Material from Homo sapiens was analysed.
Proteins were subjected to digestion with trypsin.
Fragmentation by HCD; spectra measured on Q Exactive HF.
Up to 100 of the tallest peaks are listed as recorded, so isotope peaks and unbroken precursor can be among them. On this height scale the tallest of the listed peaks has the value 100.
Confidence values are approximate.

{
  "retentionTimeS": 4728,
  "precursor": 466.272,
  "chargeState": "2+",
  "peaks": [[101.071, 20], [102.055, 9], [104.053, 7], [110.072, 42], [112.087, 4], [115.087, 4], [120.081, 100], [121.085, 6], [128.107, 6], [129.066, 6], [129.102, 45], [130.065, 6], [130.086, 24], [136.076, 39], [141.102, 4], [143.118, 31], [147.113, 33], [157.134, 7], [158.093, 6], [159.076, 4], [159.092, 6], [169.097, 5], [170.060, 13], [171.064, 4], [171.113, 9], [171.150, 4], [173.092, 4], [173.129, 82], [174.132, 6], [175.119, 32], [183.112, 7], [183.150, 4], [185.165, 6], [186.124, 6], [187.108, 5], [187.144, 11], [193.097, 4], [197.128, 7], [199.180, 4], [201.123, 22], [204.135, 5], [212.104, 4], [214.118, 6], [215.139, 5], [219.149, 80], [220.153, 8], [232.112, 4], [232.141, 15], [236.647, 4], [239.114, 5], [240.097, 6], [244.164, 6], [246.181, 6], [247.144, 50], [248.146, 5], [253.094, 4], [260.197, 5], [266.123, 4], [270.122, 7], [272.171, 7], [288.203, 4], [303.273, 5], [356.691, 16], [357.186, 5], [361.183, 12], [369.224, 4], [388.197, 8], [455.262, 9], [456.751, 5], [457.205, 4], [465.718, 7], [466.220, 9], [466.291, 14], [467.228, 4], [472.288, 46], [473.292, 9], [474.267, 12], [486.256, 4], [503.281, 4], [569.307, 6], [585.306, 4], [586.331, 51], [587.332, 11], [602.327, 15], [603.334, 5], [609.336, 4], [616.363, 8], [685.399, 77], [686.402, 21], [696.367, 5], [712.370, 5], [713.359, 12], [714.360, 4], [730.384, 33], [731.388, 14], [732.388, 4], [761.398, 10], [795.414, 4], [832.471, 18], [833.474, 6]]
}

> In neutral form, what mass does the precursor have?
The calculation (m/z − 1.00728) × 2 returns 930.529 Da.

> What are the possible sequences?
VFVNPSLR, 99%

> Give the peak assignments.
112.087 -> immonium R-17, 120.081 -> immonium F, 121.085 -> immonium F iso1, 158.093 -> y1-17, 175.119 -> y1, 219.149 -> a2, 220.153 -> a2 iso1, 236.647 -> y4^2, 247.144 -> b2, 248.146 -> b2 iso1, 288.203 -> y2, 455.262 -> y4-17, 472.288 -> y4, 473.292 -> y4 iso1, 569.307 -> y5-17, 586.331 -> y5, 587.332 -> y5 iso1, 685.399 -> y6, 686.402 -> y6 iso1, 832.471 -> y7, 833.474 -> y7 iso1

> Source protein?
Peptide deformylase, mitochondrial (PDF, Q9HBH1), residues 152 to 159.

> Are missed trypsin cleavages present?
It has none.

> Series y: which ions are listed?
y1, y2, y4, y5, y6 and y7.

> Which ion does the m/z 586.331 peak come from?
m/z 586.331 represents y5, namely the last 5 residues (NPSLR), charge 1+.